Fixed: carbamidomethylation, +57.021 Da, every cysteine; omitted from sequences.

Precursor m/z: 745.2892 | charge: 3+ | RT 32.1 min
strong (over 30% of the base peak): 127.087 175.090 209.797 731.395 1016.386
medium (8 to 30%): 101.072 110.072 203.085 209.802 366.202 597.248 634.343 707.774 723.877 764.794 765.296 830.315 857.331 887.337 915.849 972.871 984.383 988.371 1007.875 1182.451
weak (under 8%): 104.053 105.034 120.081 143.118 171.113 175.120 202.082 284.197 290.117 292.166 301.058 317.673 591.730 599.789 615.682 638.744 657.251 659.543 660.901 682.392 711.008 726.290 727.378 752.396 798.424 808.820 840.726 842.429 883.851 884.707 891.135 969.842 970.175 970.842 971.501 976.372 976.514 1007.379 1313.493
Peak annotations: 175.120 -> y1 +R; 597.248 -> y5; 726.290 -> y6 +E; 857.331 -> y7 +M; 988.371 -> y8 +M; 1182.451 -> y10 +GH; 591.730 -> y10^2; 1313.493 -> y11 +M; 657.251 -> y11^2; 707.774 -> y12^2 +T; 764.794 -> y13^2 +N; 830.315 -> y14^2 +M; 887.337 -> y15^2 +N; 915.849 -> y16^2 +G; 972.871 -> y17^2 +N; 1016.386 -> y18^2 +S; 203.085 -> b2 +AM; 290.117 -> b3 +S; 883.851 -> y16-CH4SO^2; 984.383 -> y18-CH4SO^2; 1007.379 -> y18-H2O^2; 1007.875 -> y18-NH3^2; 175.090 -> a2; 202.082 -> internal SN; 104.053 -> imm. M; 110.072 -> imm. H; 765.296 -> y13^2 iso1
Best match: AMSNGNMNTMGHMMEM[+15.9949]MGSR
Confidence in the match: uncertain
Lower-ranked matches: AMSNGNMNTMGHMMEMM[+15.9949]GSR [uncertain]
The fragments leave the site open.
Neutral mass: 2232.846 Da

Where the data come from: Sample source (organism): Homo sapiens. The sample: strain: U2OS; material: cells; extract: SUMO-modified peptides enriched; method: Q Exactive HF, fractionated; fraction: fraction 6. Fragmentation used: HCD.